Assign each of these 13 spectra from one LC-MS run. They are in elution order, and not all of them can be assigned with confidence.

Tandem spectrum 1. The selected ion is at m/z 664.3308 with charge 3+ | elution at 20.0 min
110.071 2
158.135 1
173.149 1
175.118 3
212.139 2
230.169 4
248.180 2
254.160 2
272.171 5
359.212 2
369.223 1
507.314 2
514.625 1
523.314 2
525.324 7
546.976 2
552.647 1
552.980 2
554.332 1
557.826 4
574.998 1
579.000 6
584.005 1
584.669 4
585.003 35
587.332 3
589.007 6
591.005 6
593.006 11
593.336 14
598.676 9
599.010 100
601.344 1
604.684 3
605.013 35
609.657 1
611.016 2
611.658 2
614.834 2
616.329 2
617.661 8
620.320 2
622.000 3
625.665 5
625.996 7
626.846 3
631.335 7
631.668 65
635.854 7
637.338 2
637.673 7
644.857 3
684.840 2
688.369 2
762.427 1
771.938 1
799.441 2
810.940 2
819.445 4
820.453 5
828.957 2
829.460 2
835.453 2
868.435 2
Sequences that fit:
#1 (tmt)-ESLEK(tmt)S(ph)SS(ph)PRPR [80%]
#2 (tmt)-ESLEK(tmt)SS(ph)S(ph)PRPR [15%]
Localization is not certain.
Peak labels under the best match: 175.118 [y1], 230.169 [cleaved tag], 254.160 [y2-18], 272.171 [y2], 359.212 [b1], 507.314 [y4-18], 523.314 [b5(2+)], 525.324 [y4], 557.826 [b6-98(2+)], 601.344 [b7-98(2+)], 631.668 [prec-98(3+)], 684.840 [b8-98(2+)], 688.369 [b4]

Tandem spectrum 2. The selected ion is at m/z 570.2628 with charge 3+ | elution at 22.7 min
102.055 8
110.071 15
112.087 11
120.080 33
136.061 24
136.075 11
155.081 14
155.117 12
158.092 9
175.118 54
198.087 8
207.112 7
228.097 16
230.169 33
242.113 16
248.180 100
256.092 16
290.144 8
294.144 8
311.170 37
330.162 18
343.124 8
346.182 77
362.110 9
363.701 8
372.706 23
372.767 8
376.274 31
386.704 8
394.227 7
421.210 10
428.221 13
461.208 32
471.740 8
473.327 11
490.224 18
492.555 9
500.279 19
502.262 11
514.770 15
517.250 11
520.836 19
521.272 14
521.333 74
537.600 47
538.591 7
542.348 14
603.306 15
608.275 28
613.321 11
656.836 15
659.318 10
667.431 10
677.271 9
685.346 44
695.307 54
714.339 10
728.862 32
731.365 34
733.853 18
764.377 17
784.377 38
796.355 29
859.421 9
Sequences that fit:
#1 (tmt)-TASGS(ph)SITSFDGNR [35%]
#2 (tmt)-TAS(ph)GSSITSFDGNR [25%]
#3 (tmt)-TASGSS(ph)ITSFDGNR [20%]
#4 (tmt)-T(ph)ASGSSITSFDGNR [10%]
Localization is not certain.
Peak labels under the best match: 112.087 [imm. R-17], 120.080 [imm. F], 158.092 [y1-17], 175.118 [y1], 230.169 [cleaved tag], 346.182 [y3], 461.208 [y4], 490.224 [y9-17(2+)], 537.600 [prec-98(3+)], 608.275 [y5], 695.307 [y6], 796.355 [y7]

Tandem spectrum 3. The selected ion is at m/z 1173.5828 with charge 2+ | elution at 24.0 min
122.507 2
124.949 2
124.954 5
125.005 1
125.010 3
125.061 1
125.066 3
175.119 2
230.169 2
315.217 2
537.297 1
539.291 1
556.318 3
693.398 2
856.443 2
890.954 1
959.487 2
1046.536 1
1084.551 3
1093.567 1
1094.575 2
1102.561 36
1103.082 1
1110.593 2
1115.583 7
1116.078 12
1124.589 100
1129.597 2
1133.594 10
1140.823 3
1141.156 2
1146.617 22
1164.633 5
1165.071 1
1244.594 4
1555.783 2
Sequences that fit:
#1 (tmt)-THS(ph)RPQLDPYSAQPQVGR [80%]
#2 (tmt)-T(ph)HSRPQLDPYSAQPQVGR [5%]
Localization is not certain.
Peak labels under the best match: 175.119 [y1], 230.169 [cleaved tag], 537.297 [b3-98], 539.291 [y5-17], 556.318 [y5], 693.398 [b4-98], 856.443 [y15(2+)], 890.954 [y16-98(2+)], 959.487 [b15-98(2+)], 1084.551 [y10-18], 1102.561 [y10], 1124.589 [prec-98(2+)], 1146.617 [b8-98], 1165.071 [prec-17(2+)], 1244.594 [b8], 1555.783 [y14]

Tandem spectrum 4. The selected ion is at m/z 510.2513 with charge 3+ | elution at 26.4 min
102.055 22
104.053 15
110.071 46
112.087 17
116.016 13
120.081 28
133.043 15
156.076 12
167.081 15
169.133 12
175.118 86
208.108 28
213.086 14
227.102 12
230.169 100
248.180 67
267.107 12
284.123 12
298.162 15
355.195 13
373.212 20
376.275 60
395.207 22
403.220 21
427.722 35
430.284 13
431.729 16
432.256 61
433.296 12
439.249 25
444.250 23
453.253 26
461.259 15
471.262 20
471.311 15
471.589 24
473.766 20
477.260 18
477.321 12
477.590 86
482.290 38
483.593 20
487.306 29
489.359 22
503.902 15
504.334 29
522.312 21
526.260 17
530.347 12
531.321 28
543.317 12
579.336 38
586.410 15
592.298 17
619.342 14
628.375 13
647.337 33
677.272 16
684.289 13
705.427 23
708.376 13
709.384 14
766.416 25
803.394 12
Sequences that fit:
#1 (tmt)-LSGC(cam)SS(ph)PVGTVR [85%]
#2 (tmt)-LSGC(cam)S(ph)SPVGTVR [10%]
Localization is not certain.
Peak labels under the best match: 112.087 [imm. R-17], 133.043 [imm. C(cam)], 175.118 [y1], 230.169 [cleaved tag], 355.195 [int. PVGT], 430.284 [b2], 432.256 [y4], 477.590 [prec-98(3+)], 487.306 [b3], 531.321 [y5], 619.342 [a4], 628.375 [y6], 647.337 [b4], 803.394 [b6-98]

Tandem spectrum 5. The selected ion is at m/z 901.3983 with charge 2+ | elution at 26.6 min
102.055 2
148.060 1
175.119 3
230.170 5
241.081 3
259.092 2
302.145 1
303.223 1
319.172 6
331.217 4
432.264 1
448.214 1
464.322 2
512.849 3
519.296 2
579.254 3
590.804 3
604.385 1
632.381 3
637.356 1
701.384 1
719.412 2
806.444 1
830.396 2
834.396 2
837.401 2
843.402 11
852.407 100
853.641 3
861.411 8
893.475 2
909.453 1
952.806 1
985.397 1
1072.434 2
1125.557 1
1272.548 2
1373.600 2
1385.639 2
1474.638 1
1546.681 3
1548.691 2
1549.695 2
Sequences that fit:
#1 (tmt)-TTSLSSSYS(ph)MEGSR [95%]
Peak labels: 102.055 [imm. E], 175.119 [y1], 230.170 [cleaved tag], 302.145 [y3-17], 303.223 [a1], 319.172 [y3], 331.217 [b1], 432.264 [b2], 448.214 [y4], 519.296 [b3], 579.254 [y5], 604.385 [a4], 632.381 [b4], 719.412 [b5], 806.444 [b6], 852.407 [prec-98(2+)], 893.475 [b7], 985.397 [y9-98], 1072.434 [y10-98], 1125.557 [b9-98], 1272.548 [y12-98], 1373.600 [y13-98], 1385.639 [b11-98]

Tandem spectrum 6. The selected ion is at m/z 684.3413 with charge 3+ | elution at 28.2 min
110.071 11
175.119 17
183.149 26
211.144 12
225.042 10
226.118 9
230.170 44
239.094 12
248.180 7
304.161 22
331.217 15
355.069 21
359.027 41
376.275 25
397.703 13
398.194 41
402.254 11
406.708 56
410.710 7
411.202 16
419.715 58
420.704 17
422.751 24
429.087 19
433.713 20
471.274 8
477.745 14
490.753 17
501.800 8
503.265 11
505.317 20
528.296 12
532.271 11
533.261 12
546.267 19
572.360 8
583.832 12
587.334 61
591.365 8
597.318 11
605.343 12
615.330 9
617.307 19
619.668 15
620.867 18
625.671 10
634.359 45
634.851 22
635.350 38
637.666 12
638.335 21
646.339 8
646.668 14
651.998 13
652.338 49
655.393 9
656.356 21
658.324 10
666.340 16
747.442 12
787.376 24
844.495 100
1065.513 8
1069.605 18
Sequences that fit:
#1 (tmt)-ASDNTS(ph)PPQPIEEK(tmt) [80%]
#2 (tmt)-ASDNT(ph)SPPQPIEEK(tmt) [20%]
Localization is not certain.
Peak labels under the best match: 230.170 [cleaved tag], 376.275 [y1], 422.751 [y5(2+)], 503.265 [b3], 505.317 [y2], 583.832 [y8(2+)], 617.307 [b4], 634.359 [y3], 658.324 [y9-18(2+)], 747.442 [y4], 787.376 [b6-98], 844.495 [y5], 1069.605 [y7]

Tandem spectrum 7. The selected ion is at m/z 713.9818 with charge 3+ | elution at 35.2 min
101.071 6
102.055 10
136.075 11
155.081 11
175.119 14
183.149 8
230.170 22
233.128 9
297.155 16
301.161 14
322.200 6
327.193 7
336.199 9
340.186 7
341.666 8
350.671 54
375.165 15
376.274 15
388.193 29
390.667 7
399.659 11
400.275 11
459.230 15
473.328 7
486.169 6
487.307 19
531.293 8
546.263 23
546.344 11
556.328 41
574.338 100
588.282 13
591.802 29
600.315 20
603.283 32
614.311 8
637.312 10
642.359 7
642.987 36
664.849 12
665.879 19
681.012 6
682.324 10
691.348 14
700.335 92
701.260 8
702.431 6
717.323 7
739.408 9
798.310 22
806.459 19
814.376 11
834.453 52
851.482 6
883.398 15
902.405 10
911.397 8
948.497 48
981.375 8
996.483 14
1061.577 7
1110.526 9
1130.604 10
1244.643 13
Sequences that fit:
#1 (tmt)-GISSPYNLS(ph)NPGSASGS(ph)R [95%]
#2 (tmt)-GISSPYNLS(ph)NPGSAS(ph)GSR [5%]
Localization is not certain.
Peak labels under the best match: 136.075 [imm. Y], 155.081 [int. PG], 175.119 [y1], 230.170 [cleaved tag], 301.161 [y3-98], 350.671 [y8-98(2+)], 375.165 [int. PYN], 388.193 [y4-98], 399.659 [y8(2+)], 400.275 [b2], 459.230 [y5-98], 486.169 [y4], 487.307 [b3], 546.263 [y6-98], 546.344 [a4], 556.328 [b4-18], 574.338 [b4], 603.283 [y7-98], 700.335 [y8-98], 701.260 [y7], 798.310 [y8], 806.459 [a6], 814.376 [y9-98], 834.453 [b6], 948.497 [b7], 981.375 [y10-98], 1061.577 [b8], 1130.604 [b9-98], 1244.643 [b10-98]

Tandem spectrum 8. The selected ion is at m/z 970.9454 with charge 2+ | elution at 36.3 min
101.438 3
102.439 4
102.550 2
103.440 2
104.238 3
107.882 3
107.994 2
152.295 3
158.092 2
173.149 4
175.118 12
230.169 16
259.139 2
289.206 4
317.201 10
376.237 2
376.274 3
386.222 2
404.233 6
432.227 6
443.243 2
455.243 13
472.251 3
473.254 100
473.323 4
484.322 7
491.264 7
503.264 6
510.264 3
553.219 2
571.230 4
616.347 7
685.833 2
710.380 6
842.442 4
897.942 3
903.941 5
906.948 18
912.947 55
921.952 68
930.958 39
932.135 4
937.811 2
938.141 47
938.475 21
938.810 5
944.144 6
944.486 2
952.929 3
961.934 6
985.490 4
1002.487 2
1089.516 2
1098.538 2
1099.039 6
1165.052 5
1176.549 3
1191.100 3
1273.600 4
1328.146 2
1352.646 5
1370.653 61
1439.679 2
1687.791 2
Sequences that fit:
#1 (tmt)-SSS(ph)PPSSYESLSFTR [99%]
Peak labels: 158.092 [y1-17], 175.118 [y1], 230.169 [cleaved tag], 259.139 [y2-17], 289.206 [a1], 317.201 [b1], 376.237 [a2], 386.222 [b2-18], 404.233 [b2], 473.254 [b3-98], 510.264 [y4], 553.219 [b3-18], 571.230 [b3], 685.833 [y12(2+)], 710.380 [y6], 921.952 [prec-98(2+)], 961.934 [prec-18(2+)], 1002.487 [y8], 1089.516 [y9], 1176.549 [y10], 1273.600 [y11], 1352.646 [y12-18], 1370.653 [y12], 1439.679 [y13-98]

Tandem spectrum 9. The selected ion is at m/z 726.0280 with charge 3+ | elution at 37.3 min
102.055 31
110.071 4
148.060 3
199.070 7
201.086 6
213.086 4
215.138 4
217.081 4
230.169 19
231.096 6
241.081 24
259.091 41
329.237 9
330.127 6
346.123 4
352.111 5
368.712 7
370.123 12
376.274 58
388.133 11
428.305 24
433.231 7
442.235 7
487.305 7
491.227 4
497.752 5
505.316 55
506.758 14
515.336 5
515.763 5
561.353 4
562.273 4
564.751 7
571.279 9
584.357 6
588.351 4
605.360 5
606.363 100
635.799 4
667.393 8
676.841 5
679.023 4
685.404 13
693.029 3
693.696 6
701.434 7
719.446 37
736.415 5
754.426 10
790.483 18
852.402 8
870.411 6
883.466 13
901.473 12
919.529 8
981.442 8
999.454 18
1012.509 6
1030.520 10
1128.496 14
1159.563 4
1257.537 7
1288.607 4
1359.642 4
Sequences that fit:
#1 (tmt)-VVSS(ph)TSEEEEALTEK(tmt) [85%]
#2 (tmt)-VVSST(ph)SEEEEALTEK(tmt) [5%]
Localization is not certain.
Peak labels under the best match: 102.055 [imm. E], 199.070 [int. SE-18], 201.086 [int. EA], 213.086 [int. TE-18], 215.138 [int. LT], 217.081 [int. SE], 230.169 [cleaved tag], 231.096 [int. TE], 241.081 [int. EE-18], 259.091 [int. EE], 329.237 [b1], 330.127 [int. EEA], 346.123 [int. SEE], 370.123 [int. EEE-18], 376.274 [y1], 388.133 [int. EEE], 428.305 [b2], 487.305 [y2-18], 505.316 [y2], 515.336 [b3], 584.357 [b4-98], 588.351 [y3-18], 606.363 [y3], 685.404 [b5-98], 701.434 [y4-18], 719.446 [y4], 790.483 [y5], 852.402 [b6-18], 870.411 [b6], 901.473 [b7-98], 919.529 [y6], 981.442 [b7-18], 999.454 [b7], 1030.520 [b8-98], 1128.496 [b8], 1159.563 [b9-98], 1257.537 [b9], 1288.607 [b10-98], 1359.642 [b11-98]

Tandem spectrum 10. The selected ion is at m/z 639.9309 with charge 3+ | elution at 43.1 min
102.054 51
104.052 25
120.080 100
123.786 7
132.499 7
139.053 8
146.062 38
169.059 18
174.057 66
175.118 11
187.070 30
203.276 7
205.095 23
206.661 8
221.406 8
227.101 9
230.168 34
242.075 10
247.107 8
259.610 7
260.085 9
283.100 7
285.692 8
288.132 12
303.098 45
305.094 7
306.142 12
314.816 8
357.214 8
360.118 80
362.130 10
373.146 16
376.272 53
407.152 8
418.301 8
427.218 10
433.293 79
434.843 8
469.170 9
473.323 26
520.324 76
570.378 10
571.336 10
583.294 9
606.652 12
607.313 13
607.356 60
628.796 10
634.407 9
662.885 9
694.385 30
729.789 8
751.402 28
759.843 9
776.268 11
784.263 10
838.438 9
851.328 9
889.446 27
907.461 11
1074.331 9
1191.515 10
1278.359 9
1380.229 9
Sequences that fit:
#1 (ac)-MEGFGSDFS(ph)SGSSSGK(tmt) [60%]
#2 (ac)-MEGFGS(ph)DFSSGSSSGK(tmt) [35%]
Localization is not certain.
Peak labels under the best match: 102.054 [imm. E], 104.052 [imm. M], 120.080 [imm. F], 146.062 [a1], 169.059 [int. EG-18], 174.057 [b1], 187.070 [int. EG], 205.095 [int. GF], 230.168 [cleaved tag], 242.075 [int. GSD-18], 260.085 [int. GSD], 303.098 [b2], 360.118 [b3], 376.272 [y1], 407.152 [int. FGSD], 433.293 [y2], 520.324 [y3], 607.356 [y4], 628.796 [y11-98(2+)], 694.385 [y5], 751.402 [y6], 838.438 [y7], 907.461 [y8-98]

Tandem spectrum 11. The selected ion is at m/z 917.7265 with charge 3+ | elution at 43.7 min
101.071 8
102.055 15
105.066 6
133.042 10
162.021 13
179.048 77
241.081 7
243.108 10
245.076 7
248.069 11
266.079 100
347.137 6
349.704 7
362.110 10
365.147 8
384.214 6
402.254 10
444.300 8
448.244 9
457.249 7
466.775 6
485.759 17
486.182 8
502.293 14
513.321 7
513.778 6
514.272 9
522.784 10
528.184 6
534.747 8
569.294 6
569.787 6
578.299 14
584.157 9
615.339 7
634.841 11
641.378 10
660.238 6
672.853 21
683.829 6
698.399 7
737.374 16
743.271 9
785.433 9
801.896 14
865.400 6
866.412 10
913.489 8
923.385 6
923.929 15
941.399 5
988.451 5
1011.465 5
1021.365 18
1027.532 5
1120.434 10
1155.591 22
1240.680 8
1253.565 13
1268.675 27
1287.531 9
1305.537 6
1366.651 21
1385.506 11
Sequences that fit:
#1 (tmt)-TLS(ph)QGSQGGQLPPS(ph)PSNTMEVSC(cam) [75%]
#2 (tmt)-TLS(ph)QGSQGGQLPPSPS(ph)NTMEVSC(cam) [15%]
#3 (tmt)-TLS(ph)QGSQGGQLPPSPSNT(ph)MEVSC(cam) [5%]
Localization is not certain.
Peak labels under the best match: 101.071 [imm. Q], 102.055 [imm. E], 133.042 [imm. C(cam)], 179.048 [y1], 243.108 [int. QGG], 248.069 [y2-18], 266.079 [y2], 347.137 [y3-18], 362.110 [int. PPS(ph)], 365.147 [y3], 444.300 [b2], 513.321 [b3-98], 641.378 [b4-98], 660.238 [int. PPS(ph)PSN], 698.399 [b5-98], 785.433 [b6-98], 865.400 [b6-18], 913.489 [b7-98], 1011.465 [b7], 1027.532 [b9-98], 1155.591 [b10-98], 1253.565 [b10], 1268.675 [b11-98], 1287.531 [y12-98], 1366.651 [b11], 1385.506 [y12]

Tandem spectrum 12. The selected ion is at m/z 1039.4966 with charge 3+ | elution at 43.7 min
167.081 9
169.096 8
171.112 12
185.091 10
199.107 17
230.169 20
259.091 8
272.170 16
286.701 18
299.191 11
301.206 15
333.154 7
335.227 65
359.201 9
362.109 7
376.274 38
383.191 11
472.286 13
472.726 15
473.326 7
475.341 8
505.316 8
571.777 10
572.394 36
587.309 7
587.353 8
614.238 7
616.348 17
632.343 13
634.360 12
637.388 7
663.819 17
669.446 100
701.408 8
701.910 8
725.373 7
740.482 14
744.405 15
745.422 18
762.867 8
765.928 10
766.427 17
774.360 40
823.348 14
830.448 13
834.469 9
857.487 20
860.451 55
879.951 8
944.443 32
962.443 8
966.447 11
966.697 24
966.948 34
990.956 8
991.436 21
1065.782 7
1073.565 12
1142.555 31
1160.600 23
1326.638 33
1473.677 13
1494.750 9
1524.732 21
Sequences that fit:
#1 (tmt)-GTLDQLSESPS(ph)PAPTPSPTPMEDISPR [85%]
#2 (tmt)-GTLDQLSES(ph)PSPAPTPSPTPMEDISPR [10%]
Localization is not certain.
Peak labels under the best match: 230.169 [cleaved tag], 272.170 [y2], 359.201 [y3], 362.109 [int. PS(ph)P], 383.191 [int. PTPS], 472.286 [y4], 472.726 [y8(2+)], 473.326 [a3], 571.777 [y10(2+)], 587.309 [y5], 616.348 [b4], 663.819 [y12(2+)], 744.405 [b5], 762.867 [y14(2+)], 857.487 [b6], 944.443 [y8], 1073.565 [b8], 1142.555 [y10], 1160.600 [b9], 1326.638 [y12], 1494.750 [b13-98], 1524.732 [y14]

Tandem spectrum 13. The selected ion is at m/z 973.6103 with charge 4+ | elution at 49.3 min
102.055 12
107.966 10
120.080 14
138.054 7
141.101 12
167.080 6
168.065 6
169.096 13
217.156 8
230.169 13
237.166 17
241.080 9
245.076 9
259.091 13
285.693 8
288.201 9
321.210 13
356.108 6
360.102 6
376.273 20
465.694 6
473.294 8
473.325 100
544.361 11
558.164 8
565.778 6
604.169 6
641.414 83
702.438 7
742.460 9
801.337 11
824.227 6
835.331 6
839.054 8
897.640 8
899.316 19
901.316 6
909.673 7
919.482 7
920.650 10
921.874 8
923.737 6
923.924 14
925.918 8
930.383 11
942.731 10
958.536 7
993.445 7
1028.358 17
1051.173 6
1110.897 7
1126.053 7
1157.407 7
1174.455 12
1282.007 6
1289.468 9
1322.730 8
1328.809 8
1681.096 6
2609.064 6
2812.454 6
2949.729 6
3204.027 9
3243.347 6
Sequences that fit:
#1 (tmt)-EES(ph)DEEEDDDEEEDDS(ph)EEEEMDTTPAPK(tmt) [90%]
Peak labels: 102.055 [imm. E], 141.101 [int. PA-28], 169.096 [int. PA], 230.169 [cleaved tag], 237.166 [y2(2+)], 241.080 [int. EE-18], 245.076 [int. DE], 259.091 [int. EE], 321.210 [y4(2+)], 360.102 [int. EDD], 376.273 [y1], 473.325 [y2], 544.361 [y3], 641.414 [y4], 742.460 [y5], 801.337 [b5-98], 899.316 [b5], 930.383 [b6-98], 958.536 [y7], 1028.358 [b6], 1157.407 [b7], 1174.455 [b8-98], 1289.468 [b9-98]

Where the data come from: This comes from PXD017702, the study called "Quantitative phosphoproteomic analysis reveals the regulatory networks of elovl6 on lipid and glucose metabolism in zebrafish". The biological material was derived from Danio rerio. Sample conditions: material: liver; extract: IMAC phosphopeptide enrichment; tmt mix: wild type and elovl6 knockout livers. The protein sample was treated with trypsin for digestion. Fragment spectra were generated by HCD and measured on Q Exactive Plus.